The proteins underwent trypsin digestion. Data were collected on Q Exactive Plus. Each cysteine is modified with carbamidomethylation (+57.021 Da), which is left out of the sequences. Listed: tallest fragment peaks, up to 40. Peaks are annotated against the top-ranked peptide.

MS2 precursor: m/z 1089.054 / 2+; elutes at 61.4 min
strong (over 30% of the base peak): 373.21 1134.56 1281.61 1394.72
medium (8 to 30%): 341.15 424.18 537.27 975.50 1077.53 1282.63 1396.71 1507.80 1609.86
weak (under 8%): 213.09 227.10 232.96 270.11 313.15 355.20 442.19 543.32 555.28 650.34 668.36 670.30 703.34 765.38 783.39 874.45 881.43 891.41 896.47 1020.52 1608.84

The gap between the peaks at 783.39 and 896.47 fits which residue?
The gap amounts to 113.08; the matching residue is leucine or isoleucine (L/I) at residue mass 113.08.

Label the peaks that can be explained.
373.21 → y3
543.32 → y5
703.34 → y6
1020.52 → y9
1077.53 → y10
1134.56 → y11
1281.61 → y12
1394.72 → y13
1507.80 → y14
1608.84 → y15
670.30 → b7
783.39 → b8
896.47 → b9
355.20 → y3-18
765.38 → b8-18
213.09 → internal-PD
227.10 → internal-PE
270.11 → internal-PDG
341.15 → internal-PDGA
442.19 → internal-PDGAT
555.28 → internal-PDGATI
1609.86 → y15 iso1

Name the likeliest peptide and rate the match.
DIPDGATILFGGFGLCGIPEK
Reliability: 0.99

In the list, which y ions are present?
y3, y5, y6, y9, y10, y11, y12, y13, y14 and y15.

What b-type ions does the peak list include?
b7, b8 and b9.